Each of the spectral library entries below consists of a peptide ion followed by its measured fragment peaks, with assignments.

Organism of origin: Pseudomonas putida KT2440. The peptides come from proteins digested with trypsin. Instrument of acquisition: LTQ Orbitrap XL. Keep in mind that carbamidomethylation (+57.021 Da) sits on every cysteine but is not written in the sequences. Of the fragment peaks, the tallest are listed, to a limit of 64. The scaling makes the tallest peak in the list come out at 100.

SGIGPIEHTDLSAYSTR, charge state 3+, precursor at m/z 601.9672
773.878 Th / 100.0 = y14²⁺
175.118 Th / 46.8 = y1
643.330 Th / 35.3
1013.486 Th / 30.4 = y9
745.367 Th / 29.0 = y13²⁺
143.117 Th / 26.7
526.260 Th / 24.9 = y4
684.329 Th / 23.4 = y6
129.102 Th / 21.3
764.865 Th / 19.2 = b15²⁺
1150.542 Th / 19.2 = y10
575.779 Th / 11.5 = y10²⁺
912.433 Th / 10.9 = y8
597.293 Th / 10.8 = y5
136.075 Th / 10.4 = imm(Y)
471.252 Th / 10.1
213.160 Th / 9.9
797.418 Th / 5.7 = y7
213.087 Th / 5.4
217.136 Th / 5.1
643.840 Th / 5.0
534.267 Th / 4.9
185.164 Th / 4.8
159.090 Th / 4.6
Assignment confidence: almost certain

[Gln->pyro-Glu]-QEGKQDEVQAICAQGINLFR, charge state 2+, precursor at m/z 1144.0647
1078.543 Th / 100.0 = y9
1390.740 Th / 63.9 = y12
1262.676 Th / 52.3 = y11
1135.547 Th / 51.5 = precursor-NH3²⁺
1391.726 Th / 42.5
1489.790 Th / 35.0 = y13
1191.624 Th / 33.3 = y10
669.280 Th / 23.3 = b6
1618.840 Th / 21.1 = y14
1135.044 Th / 21.0 = precursor-H2O²⁺
719.421 Th / 20.9 = y6
1733.885 Th / 20.3 = y15
175.119 Th / 13.3 = y1
918.508 Th / 10.5 = y8
897.396 Th / 5.9 = b8
1619.822 Th / 5.8
1558.713 Th / 5.6
521.083 Th / 5.3
1209.583 Th / 5.1 = b11
Assignment confidence: almost certain

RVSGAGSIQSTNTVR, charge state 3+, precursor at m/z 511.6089
615.321 Th / 100.0 = b7
677.356 Th / 76.9 = y6
805.412 Th / 58.3 = y7
597.307 Th / 42.4 = b7-H2O
175.118 Th / 27.4 = y1
136.075 Th / 26.5
728.408 Th / 25.3 = b8
274.187 Th / 21.8 = y2
235.144 Th / 20.8
129.102 Th / 18.9
632.297 Th / 18.1
528.289 Th / 17.9 = b6
700.406 Th / 17.8 = a8
788.395 Th / 16.7 = y7-NH3
892.445 Th / 16.0
590.330 Th / 15.7 = y5
502.270 Th / 13.6
501.786 Th / 10.3
394.206 Th / 10.1 = y7-H2O²⁺
587.329 Th / 10.0 = a7
760.364 Th / 9.0
636.402 Th / 4.3
341.702 Th / 4.2
489.275 Th / 4.2 = y4
Assignment confidence: almost certain